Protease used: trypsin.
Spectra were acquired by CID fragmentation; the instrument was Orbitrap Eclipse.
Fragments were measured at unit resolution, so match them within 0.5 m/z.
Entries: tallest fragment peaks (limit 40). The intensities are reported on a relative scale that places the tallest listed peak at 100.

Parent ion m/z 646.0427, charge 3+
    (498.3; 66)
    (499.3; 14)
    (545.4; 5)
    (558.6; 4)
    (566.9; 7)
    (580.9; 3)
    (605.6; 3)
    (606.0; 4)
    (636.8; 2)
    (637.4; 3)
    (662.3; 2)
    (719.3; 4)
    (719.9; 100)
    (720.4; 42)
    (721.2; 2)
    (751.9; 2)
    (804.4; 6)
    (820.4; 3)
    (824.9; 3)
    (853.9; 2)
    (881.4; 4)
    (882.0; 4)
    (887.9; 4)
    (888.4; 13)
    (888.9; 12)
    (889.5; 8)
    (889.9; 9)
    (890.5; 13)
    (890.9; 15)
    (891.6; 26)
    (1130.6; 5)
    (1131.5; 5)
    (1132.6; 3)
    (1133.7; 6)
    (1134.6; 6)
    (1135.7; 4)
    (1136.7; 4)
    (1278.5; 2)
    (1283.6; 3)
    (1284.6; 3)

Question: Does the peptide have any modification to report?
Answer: Yes, namely a TMTpro tag on the N-terminus and a TMTpro tag on K6.

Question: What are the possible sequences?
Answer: (+304.21)-EAWEAK(+304.21)DPILR - confident, 99%

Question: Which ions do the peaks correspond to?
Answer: y4 (498.3) | y10(2+) (751.9) | b4 (820.4) | b5 (891.6) | b7(2+) (719.9) | b9(2+) (824.9) | b10(2+) (881.4) | y4+i (499.3)